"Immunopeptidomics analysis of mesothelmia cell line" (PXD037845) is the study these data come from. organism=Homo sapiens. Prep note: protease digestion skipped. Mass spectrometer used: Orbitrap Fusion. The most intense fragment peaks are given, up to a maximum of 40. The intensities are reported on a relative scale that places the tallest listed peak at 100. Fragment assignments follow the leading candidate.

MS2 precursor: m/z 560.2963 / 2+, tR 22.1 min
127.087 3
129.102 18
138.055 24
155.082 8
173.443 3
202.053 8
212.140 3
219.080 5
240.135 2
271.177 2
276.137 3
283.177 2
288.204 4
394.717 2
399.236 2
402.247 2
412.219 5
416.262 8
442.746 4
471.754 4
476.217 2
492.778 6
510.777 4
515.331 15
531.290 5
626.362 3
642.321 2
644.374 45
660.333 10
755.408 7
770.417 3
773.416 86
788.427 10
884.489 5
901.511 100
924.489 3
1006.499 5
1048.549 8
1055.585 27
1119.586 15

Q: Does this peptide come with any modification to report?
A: Yes. What should be reported: oxidation on M2.

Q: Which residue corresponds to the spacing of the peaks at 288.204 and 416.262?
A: The two peaks differ by 128.058; this matches glutamine (Q), residue mass 128.059.

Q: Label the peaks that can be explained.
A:
m/z 288.20: y2
m/z 416.26: y3
m/z 515.33: y4
m/z 644.37: y5
m/z 773.42: y6
m/z 901.51: y7
m/z 1048.55: y8
m/z 219.08: b2
m/z 476.22: b4
m/z 271.18: y2-NH3
m/z 399.24: y3-NH3
m/z 626.36: y5-H2O
m/z 755.41: y6-H2O
m/z 884.49: y7-NH3
m/z 442.75: y7-NH3^2
m/z 155.08: b2-CH4SO
m/z 283.18: b3-CH4SO
m/z 412.22: b4-CH4SO
m/z 924.49: b8-CH4SO
m/z 1119.59: p
m/z 276.14: internal M[Oxidation]K

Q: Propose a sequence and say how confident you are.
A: AM[Oxidation]KEEVQRL
Est. probability: 0.99
Close rivals: none close

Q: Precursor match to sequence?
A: We calculate m/z 560.2950, so the error is +2.4 ppm.

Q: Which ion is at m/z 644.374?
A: The ion observed at m/z 644.374 is y5. It represents the last 5 residues (EVQRL), charge 1+.

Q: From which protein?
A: Epidermal growth factor-like protein 7 (EGFL7, Q9UHF1), residues 195 to 203.